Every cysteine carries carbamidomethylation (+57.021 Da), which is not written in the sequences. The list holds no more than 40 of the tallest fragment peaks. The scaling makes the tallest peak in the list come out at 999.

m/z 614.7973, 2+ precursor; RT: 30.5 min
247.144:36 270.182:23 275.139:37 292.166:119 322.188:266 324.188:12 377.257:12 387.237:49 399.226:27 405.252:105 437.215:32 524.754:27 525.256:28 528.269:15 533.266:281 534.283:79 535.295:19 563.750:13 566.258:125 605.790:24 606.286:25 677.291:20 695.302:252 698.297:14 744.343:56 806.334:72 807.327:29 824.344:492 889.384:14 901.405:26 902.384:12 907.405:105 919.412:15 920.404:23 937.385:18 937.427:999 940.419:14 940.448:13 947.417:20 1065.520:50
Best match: none found
Observed mass: 1227.580 Da

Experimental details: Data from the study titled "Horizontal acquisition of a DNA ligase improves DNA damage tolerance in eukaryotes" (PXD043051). In terms of species, the sample is from Adineta vaga. The sample: material: whole animal soluble protein extract. Protein cleavage by trypsin. MS used: timsTOF Pro.